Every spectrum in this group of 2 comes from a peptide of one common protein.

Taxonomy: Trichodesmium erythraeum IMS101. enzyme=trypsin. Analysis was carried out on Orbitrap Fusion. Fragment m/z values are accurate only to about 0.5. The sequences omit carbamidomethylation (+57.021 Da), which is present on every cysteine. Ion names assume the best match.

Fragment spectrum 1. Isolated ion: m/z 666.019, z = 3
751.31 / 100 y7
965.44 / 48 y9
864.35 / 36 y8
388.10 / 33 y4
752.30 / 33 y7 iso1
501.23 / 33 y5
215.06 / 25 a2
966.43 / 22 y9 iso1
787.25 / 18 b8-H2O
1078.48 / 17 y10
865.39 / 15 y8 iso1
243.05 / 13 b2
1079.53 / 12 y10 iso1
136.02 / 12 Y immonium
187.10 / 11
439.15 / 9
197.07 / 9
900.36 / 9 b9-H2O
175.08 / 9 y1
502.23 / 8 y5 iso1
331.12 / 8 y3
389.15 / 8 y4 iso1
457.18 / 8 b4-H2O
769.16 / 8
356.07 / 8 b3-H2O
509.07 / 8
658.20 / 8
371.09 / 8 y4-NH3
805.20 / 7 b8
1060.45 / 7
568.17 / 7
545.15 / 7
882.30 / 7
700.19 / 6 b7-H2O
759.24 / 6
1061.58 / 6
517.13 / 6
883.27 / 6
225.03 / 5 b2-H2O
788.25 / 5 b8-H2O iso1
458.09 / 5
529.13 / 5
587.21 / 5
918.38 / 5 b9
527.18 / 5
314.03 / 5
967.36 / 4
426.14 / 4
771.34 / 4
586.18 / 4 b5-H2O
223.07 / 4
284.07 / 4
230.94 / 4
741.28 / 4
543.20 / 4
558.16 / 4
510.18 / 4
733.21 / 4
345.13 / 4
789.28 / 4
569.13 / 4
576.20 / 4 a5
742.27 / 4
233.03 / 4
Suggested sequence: ELMTEGGSILTLSYLGGVR, 0.99

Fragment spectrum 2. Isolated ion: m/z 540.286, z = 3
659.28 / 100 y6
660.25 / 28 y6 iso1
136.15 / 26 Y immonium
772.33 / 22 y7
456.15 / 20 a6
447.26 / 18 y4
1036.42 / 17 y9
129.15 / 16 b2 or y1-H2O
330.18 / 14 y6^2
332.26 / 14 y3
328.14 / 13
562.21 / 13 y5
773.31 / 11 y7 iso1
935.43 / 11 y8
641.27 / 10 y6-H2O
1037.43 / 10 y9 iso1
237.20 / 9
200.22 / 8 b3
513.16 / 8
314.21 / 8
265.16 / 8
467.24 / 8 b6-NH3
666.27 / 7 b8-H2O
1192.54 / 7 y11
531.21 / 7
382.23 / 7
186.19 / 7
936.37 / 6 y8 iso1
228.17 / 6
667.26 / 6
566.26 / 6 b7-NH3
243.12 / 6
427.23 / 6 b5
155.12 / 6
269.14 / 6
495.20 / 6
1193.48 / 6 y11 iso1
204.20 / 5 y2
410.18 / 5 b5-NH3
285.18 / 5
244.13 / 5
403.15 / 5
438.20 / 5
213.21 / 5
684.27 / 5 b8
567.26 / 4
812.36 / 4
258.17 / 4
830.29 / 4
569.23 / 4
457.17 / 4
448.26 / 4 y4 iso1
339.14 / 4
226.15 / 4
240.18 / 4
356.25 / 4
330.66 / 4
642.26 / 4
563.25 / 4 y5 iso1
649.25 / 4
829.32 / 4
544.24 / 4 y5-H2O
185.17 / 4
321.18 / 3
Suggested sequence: AGANLGVTYLPDDKGK, 0.99

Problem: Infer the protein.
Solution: Enoyl-[acyl-carrier-protein] reductase [NADH] (fabI, Q93DR0).

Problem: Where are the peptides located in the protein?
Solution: AGANLGVTYLPDDKGK (31-46), ELMTEGGSILTLSYLGGVR (135-153).

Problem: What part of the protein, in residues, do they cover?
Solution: Together they cover 35 out of 258 residues (14%).